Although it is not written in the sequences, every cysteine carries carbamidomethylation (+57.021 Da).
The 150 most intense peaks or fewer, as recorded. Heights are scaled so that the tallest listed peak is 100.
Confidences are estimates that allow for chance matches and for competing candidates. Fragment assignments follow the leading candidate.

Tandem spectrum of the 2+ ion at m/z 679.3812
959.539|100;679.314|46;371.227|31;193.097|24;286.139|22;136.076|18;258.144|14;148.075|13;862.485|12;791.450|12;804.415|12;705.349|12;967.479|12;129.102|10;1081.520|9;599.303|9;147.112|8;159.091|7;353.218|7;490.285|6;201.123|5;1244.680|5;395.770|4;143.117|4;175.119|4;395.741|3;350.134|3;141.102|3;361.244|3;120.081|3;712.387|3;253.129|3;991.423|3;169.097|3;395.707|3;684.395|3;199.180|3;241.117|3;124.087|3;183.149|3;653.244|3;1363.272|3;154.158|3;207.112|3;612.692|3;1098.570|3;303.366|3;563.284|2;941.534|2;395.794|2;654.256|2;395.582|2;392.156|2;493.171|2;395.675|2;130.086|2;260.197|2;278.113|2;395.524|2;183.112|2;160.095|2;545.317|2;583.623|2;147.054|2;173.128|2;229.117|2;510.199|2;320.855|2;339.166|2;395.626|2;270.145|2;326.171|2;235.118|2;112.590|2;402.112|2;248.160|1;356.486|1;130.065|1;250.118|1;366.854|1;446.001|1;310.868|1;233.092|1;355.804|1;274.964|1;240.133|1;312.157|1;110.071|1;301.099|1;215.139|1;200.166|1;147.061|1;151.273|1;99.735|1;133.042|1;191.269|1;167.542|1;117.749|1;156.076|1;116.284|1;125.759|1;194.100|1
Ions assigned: 147.11 [y1], 248.16 [y2], 361.24 [y3], 490.29 [y4], 791.45 [y7], 862.49 [y8], 959.54 [y9], 1244.68 [y12], 229.12 [b2], 286.14 [b3], 129.10 [y1-H2O], 130.09 [y1-NH3], 941.53 [y9-H2O], 201.12 [a2], 258.14 [a3], 599.30 [int(PASTLE)]
Rank 1: LN[+0.9840]GLPASTLELTK, probability 99%
Monoisotopic mass: 1356.7500 Da; Precursor mass error: -1.6 ppm; Cleavages seen: 10 of 12

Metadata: The sample material stems from Schistosoma mansoni. The sample: material: esophageal fragment of adult worm; time: adult, 45 days after mouse infection. Cleaved with trypsin. These spectra were measured on Q Exactive HF.